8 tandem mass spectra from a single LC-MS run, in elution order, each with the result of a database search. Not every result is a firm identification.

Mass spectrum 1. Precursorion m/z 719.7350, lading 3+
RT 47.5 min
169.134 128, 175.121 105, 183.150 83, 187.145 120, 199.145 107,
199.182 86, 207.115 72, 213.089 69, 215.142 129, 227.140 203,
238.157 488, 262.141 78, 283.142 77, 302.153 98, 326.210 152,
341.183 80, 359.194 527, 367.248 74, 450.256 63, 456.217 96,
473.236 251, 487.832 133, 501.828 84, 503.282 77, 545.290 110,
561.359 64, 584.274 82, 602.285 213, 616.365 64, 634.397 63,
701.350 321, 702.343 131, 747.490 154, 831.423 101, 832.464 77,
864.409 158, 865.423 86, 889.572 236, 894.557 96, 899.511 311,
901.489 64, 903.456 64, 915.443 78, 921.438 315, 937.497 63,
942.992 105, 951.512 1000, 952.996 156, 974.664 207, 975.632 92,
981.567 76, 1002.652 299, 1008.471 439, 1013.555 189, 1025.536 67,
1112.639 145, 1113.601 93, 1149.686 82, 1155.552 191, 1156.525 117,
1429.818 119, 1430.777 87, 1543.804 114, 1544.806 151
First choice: VK[Formyl]PIRPIGIFSGYVENPDK
Certainty: moderate
Runners-up: [Formyl]-VKPIRPIGIFSGYVENPDK (very low)
Localization is not certain.
Matched peaks, assuming the first:
169.134 128 <n/a>, 175.121 105 <n/a>, 183.150 83 <n/a>, 187.145 120 <n/a>, 199.145 107 <n/a>,
199.182 86 <n/a>, 207.115 72 <n/a>, 213.089 69 <PD internal>, 215.142 129 <n/a>, 227.140 203 <n/a>,
238.157 488 <b2-H2O>, 262.141 78 <y2>, 283.142 77 <n/a>, 302.153 98 <n/a>, 326.210 152 <n/a>,
341.183 80 <y3-H2O>, 359.194 527 <y3>, 367.248 74 <PIR internal>, 450.256 63 <n/a>, 456.217 96 <y4-NH3>,
473.236 251 <y4>, 487.832 133 <n/a>, 501.828 84 <b9²⁺>, 503.282 77 <n/a>, 545.290 110 <n/a>,
561.359 64 <n/a>, 584.274 82 <y5-H2O>, 602.285 213 <y5>, 616.365 64 <n/a>, 634.397 63 <n/a>,
701.350 321 <y6>, 702.343 131 <n/a>, 747.490 154 <n/a>, 831.423 101 <n/a>, 832.464 77 <n/a>,
864.409 158 <y7>, 865.423 86 <n/a>, 889.572 236 <b8>, 894.557 96 <n/a>, 899.511 311 <n/a>,
901.489 64 <n/a>, 903.456 64 <n/a>, 915.443 78 <n/a>, 921.438 315 <y8>, 937.497 63 <n/a>,
942.992 105 <y17-NH3²⁺>, 951.512 1000 <y17²⁺>, 952.996 156 <n/a>, 974.664 207 <n/a>, 975.632 92 <n/a>,
981.567 76 <n/a>, 1002.652 299 <b9>, 1008.471 439 <y9>, 1013.555 189 <n/a>, 1025.536 67 <n/a>,
1112.639 145 <n/a>, 1113.601 93 <n/a>, 1149.686 82 <n/a>, 1155.552 191 <y10>, 1156.525 117 <n/a>,
1429.818 119 <n/a>, 1430.777 87 <n/a>, 1543.804 114 <n/a>, 1544.806 151 <n/a>

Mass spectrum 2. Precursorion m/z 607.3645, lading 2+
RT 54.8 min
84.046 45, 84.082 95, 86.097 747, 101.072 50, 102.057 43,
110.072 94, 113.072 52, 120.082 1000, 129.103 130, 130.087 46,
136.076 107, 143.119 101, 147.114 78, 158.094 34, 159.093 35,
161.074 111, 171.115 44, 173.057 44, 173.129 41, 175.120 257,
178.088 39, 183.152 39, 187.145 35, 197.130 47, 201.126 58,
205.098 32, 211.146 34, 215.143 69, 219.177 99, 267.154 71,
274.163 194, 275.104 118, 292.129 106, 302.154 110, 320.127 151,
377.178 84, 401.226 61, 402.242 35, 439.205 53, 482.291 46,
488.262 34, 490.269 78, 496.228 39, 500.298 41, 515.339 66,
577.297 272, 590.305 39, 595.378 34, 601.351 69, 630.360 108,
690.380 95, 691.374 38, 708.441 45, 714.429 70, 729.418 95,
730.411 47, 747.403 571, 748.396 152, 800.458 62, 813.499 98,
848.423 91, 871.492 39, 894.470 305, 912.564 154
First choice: [Carbamidomethyl]-MLVVLLQANR
Certainty: low
Runners-up: M[Carbamidomethyl]LVVLLQANR (very low)
Localization is not certain.
Matched peaks, assuming the first:
84.046 45 <imm Q-NH3>, 84.082 95 <n/a>, 86.097 747 <imm L/I>, 101.072 50 <imm Q>, 102.057 43 <n/a>,
110.072 94 <n/a>, 113.072 52 <n/a>, 120.082 1000 <n/a>, 129.103 130 <n/a>, 130.087 46 <n/a>,
136.076 107 <n/a>, 143.119 101 <n/a>, 147.114 78 <n/a>, 158.094 34 <y1-NH3>, 159.093 35 <n/a>,
161.074 111 <a1>, 171.115 44 <n/a>, 173.057 44 <n/a>, 173.129 41 <n/a>, 175.120 257 <y1>,
178.088 39 <n/a>, 183.152 39 <n/a>, 187.145 35 <n/a>, 197.130 47 <n/a>, 201.126 58 <n/a>,
205.098 32 <n/a>, 211.146 34 <n/a>, 215.143 69 <n/a>, 219.177 99 <n/a>, 267.154 71 <n/a>,
274.163 194 <a2>, 275.104 118 <n/a>, 292.129 106 <n/a>, 302.154 110 <b2>, 320.127 151 <n/a>,
377.178 84 <n/a>, 401.226 61 <b3>, 402.242 35 <n/a>, 439.205 53 <n/a>, 482.291 46 <b4-H2O>,
488.262 34 <y4>, 490.269 78 <n/a>, 496.228 39 <n/a>, 500.298 41 <b4>, 515.339 66 <n/a>,
577.297 272 <n/a>, 590.305 39 <n/a>, 595.378 34 <b5-H2O>, 601.351 69 <y5>, 630.360 108 <n/a>,
690.380 95 <n/a>, 691.374 38 <n/a>, 708.441 45 <b6-H2O>, 714.429 70 <y6>, 729.418 95 <n/a>,
730.411 47 <n/a>, 747.403 571 <n/a>, 748.396 152 <n/a>, 800.458 62 <n/a>, 813.499 98 <y7>,
848.423 91 <n/a>, 871.492 39 <n/a>, 894.470 305 <n/a>, 912.564 154 <y8>

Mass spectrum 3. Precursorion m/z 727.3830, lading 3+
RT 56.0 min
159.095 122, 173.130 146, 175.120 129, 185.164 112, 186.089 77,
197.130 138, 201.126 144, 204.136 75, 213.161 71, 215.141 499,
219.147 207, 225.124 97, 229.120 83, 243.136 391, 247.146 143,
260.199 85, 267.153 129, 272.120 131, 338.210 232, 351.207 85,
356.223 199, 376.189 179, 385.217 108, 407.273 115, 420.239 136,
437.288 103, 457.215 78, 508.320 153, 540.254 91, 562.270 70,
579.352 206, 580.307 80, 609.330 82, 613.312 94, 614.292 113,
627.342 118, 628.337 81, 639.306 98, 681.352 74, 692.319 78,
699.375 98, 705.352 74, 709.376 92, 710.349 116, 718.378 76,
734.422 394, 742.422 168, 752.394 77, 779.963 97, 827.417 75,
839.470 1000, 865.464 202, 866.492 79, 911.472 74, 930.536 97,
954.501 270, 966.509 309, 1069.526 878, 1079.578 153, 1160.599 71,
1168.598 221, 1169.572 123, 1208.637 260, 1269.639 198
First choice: no reliable match

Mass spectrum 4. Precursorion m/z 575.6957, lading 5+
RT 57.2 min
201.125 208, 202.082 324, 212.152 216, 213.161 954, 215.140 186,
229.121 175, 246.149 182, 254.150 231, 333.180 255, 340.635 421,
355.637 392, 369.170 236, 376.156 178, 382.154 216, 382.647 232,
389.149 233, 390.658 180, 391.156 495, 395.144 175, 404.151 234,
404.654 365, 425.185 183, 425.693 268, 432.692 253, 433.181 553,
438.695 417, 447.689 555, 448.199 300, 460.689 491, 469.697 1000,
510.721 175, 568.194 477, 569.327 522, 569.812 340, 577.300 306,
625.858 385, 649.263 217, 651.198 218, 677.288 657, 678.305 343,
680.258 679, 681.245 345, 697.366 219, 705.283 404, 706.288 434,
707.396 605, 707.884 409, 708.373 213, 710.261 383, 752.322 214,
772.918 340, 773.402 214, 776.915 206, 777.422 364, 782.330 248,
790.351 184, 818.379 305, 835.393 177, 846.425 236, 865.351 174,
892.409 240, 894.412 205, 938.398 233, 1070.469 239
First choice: DGTTHQTSLELFMYLNEVAGK[Methyl]HGVGR
Certainty: very low
Runners-up: DGTTHQTSLELFMYLNE[Methyl]VAGKHGVGR (very low)
Localization is not certain.
Matched peaks, assuming the first:
201.125 208 <n/a>, 202.082 324 <n/a>, 212.152 216 <n/a>, 213.161 954 <n/a>, 215.140 186 <n/a>,
229.121 175 <n/a>, 246.149 182 <n/a>, 254.150 231 <n/a>, 333.180 255 <n/a>, 340.635 421 <n/a>,
355.637 392 <n/a>, 369.170 236 <n/a>, 376.156 178 <n/a>, 382.154 216 <n/a>, 382.647 232 <n/a>,
389.149 233 <n/a>, 390.658 180 <n/a>, 391.156 495 <n/a>, 395.144 175 <n/a>, 404.151 234 <n/a>,
404.654 365 <n/a>, 425.185 183 <n/a>, 425.693 268 <n/a>, 432.692 253 <n/a>, 433.181 553 <n/a>,
438.695 417 <n/a>, 447.689 555 <n/a>, 448.199 300 <n/a>, 460.689 491 <n/a>, 469.697 1000 <n/a>,
510.721 175 <n/a>, 568.194 477 <n/a>, 569.327 522 <n/a>, 569.812 340 <n/a>, 577.300 306 <n/a>,
625.858 385 <y12²⁺>, 649.263 217 <n/a>, 651.198 218 <n/a>, 677.288 657 <n/a>, 678.305 343 <n/a>,
680.258 679 <n/a>, 681.245 345 <n/a>, 697.366 219 <n/a>, 705.283 404 <n/a>, 706.288 434 <n/a>,
707.396 605 <y13²⁺>, 707.884 409 <n/a>, 708.373 213 <n/a>, 710.261 383 <n/a>, 752.322 214 <n/a>,
772.918 340 <y14²⁺>, 773.402 214 <n/a>, 776.915 206 <n/a>, 777.422 364 <n/a>, 782.330 248 <n/a>,
790.351 184 <n/a>, 818.379 305 <n/a>, 835.393 177 <n/a>, 846.425 236 <y15²⁺>, 865.351 174 <n/a>,
892.409 240 <n/a>, 894.412 205 <n/a>, 938.398 233 <n/a>, 1070.469 239 <b10>

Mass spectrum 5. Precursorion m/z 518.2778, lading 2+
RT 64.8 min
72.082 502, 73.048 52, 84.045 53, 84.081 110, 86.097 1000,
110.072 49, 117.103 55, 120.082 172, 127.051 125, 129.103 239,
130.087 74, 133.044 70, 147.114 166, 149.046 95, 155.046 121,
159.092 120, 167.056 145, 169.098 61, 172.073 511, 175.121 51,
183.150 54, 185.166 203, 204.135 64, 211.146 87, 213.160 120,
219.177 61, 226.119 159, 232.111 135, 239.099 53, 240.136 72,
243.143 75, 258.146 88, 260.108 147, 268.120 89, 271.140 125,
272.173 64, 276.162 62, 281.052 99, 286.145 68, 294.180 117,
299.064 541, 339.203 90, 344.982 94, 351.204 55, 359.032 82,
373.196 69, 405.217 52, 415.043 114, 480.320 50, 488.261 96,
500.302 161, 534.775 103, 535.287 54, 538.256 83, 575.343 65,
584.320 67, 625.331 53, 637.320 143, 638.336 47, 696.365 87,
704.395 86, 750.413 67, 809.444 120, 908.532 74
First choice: [Formyl]-LGSLVDEFK
Certainty: moderate
Matched peaks:
72.082 502 <imm V>, 73.048 52 <n/a>, 84.045 53 <imm E-H2O>, 84.081 110 <imm K-NH3>, 86.097 1000 <imm L/I>,
110.072 49 <n/a>, 117.103 55 <n/a>, 120.082 172 <imm F>, 127.051 125 <n/a>, 129.103 239 <y1-H2O>,
130.087 74 <y1-NH3>, 133.044 70 <n/a>, 147.114 166 <y1>, 149.046 95 <n/a>, 155.046 121 <n/a>,
159.092 120 <n/a>, 167.056 145 <n/a>, 169.098 61 <n/a>, 172.073 511 <n/a>, 175.121 51 <n/a>,
183.150 54 <n/a>, 185.166 203 <n/a>, 204.135 64 <n/a>, 211.146 87 <n/a>, 213.160 120 <n/a>,
219.177 61 <n/a>, 226.119 159 <n/a>, 232.111 135 <n/a>, 239.099 53 <n/a>, 240.136 72 <n/a>,
243.143 75 <n/a>, 258.146 88 <a3>, 260.108 147 <n/a>, 268.120 89 <n/a>, 271.140 125 <n/a>,
272.173 64 <n/a>, 276.162 62 <n/a>, 281.052 99 <n/a>, 286.145 68 <b3>, 294.180 117 <y2>,
299.064 541 <n/a>, 339.203 90 <n/a>, 344.982 94 <n/a>, 351.204 55 <n/a>, 359.032 82 <n/a>,
373.196 69 <n/a>, 405.217 52 <y3-H2O>, 415.043 114 <n/a>, 480.320 50 <n/a>, 488.261 96 <n/a>,
500.302 161 <n/a>, 534.775 103 <n/a>, 535.287 54 <n/a>, 538.256 83 <y4>, 575.343 65 <n/a>,
584.320 67 <n/a>, 625.331 53 <n/a>, 637.320 143 <y5>, 638.336 47 <n/a>, 696.365 87 <n/a>,
704.395 86 <n/a>, 750.413 67 <y6>, 809.444 120 <n/a>, 908.532 74 <n/a>

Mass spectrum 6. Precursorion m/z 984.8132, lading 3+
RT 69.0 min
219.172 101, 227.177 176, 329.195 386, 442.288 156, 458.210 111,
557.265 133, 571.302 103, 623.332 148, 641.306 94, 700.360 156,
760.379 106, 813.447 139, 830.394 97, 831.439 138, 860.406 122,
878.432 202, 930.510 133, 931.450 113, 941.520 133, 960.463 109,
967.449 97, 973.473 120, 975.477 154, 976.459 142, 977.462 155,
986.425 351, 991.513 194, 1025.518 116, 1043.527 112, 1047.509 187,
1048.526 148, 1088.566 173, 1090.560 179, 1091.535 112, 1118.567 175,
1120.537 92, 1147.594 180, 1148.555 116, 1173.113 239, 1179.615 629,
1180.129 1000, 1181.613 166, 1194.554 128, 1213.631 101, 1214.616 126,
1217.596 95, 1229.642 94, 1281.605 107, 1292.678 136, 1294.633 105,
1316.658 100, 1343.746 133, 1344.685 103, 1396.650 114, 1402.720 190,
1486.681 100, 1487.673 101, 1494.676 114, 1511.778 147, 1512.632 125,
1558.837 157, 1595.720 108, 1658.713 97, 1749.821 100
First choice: unknown

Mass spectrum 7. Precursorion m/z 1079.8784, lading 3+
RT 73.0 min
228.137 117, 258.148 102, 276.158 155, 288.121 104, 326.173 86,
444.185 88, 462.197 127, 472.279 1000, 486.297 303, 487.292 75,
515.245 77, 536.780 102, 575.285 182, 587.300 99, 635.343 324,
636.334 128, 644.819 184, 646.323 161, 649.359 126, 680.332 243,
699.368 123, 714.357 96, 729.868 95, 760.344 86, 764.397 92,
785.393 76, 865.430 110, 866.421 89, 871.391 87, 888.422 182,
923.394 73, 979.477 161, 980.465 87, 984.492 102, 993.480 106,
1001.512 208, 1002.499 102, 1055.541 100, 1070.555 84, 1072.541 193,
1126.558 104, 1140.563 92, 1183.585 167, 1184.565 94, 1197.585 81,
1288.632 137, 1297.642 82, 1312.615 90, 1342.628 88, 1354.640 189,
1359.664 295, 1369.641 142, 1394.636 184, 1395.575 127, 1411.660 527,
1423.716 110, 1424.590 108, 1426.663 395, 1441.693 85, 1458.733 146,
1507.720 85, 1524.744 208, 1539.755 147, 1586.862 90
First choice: unidentified

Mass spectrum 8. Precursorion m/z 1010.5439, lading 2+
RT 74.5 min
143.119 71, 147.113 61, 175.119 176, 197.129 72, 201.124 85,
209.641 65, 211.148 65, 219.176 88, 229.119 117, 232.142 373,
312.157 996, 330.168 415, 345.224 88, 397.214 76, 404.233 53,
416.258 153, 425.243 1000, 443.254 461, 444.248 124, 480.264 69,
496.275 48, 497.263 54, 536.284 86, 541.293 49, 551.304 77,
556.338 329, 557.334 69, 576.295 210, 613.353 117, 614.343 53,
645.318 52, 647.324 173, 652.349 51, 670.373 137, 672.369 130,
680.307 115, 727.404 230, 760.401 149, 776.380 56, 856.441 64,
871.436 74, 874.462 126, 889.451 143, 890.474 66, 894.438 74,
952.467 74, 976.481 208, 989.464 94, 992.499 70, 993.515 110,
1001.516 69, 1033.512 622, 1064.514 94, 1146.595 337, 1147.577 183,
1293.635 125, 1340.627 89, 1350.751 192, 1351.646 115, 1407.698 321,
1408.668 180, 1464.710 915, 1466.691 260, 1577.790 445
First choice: [Formyl]-SITIIGGGFLGSELAC[Carbamidomethyl]ALGR
Certainty: high
Modified residues: formylation on the N-terminus and carbamidomethylation on C16 | Monoisotopic mass: 2019.0459 Da | Matched intensity: 72% | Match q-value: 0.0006
Matched peaks:
143.119 71 <n/a>, 147.113 61 <n/a>, 175.119 176 <y1>, 197.129 72 <n/a>, 201.124 85 <a2>,
209.641 65 <n/a>, 211.148 65 <n/a>, 219.176 88 <n/a>, 229.119 117 <b2>, 232.142 373 <y2>,
312.157 996 <b3-H2O>, 330.168 415 <b3>, 345.224 88 <y3>, 397.214 76 <n/a>, 404.233 53 <n/a>,
416.258 153 <y4>, 425.243 1000 <b4-H2O>, 443.254 461 <b4>, 444.248 124 <n/a>, 480.264 69 <n/a>,
496.275 48 <n/a>, 497.263 54 <n/a>, 536.284 86 <n/a>, 541.293 49 <n/a>, 551.304 77 <n/a>,
556.338 329 <b5>, 557.334 69 <n/a>, 576.295 210 <y5>, 613.353 117 <b6>, 614.343 53 <n/a>,
645.318 52 <n/a>, 647.324 173 <y6>, 652.349 51 <n/a>, 670.373 137 <b7>, 672.369 130 <n/a>,
680.307 115 <n/a>, 727.404 230 <b8>, 760.401 149 <y7>, 776.380 56 <n/a>, 856.441 64 <b9-H2O>,
871.436 74 <y8-H2O>, 874.462 126 <b9>, 889.451 143 <y8>, 890.474 66 <n/a>, 894.438 74 <n/a>,
952.467 74 <n/a>, 976.481 208 <y9>, 989.464 94 <n/a>, 992.499 70 <n/a>, 993.515 110 <n/a>,
1001.516 69 <prec-H2O²⁺>, 1033.512 622 <y10>, 1064.514 94 <n/a>, 1146.595 337 <y11>, 1147.577 183 <n/a>,
1293.635 125 <n/a>, 1340.627 89 <n/a>, 1350.751 192 <n/a>, 1351.646 115 <n/a>, 1407.698 321 <y14>,
1408.668 180 <n/a>, 1464.710 915 <y15>, 1466.691 260 <n/a>, 1577.790 445 <y16>

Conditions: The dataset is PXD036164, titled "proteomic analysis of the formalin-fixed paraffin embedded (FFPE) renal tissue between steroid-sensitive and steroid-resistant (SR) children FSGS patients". Taxon: Homo sapiens. Experimental condition: material: kidney biopsy, formalin-fixed paraffin-embedded; clinical group: focal segmental glomerulosclerosis (children). Proteolysis: trypsin. The instrument in this experiment was Q Exactive HF; ions were fragmented by HCD.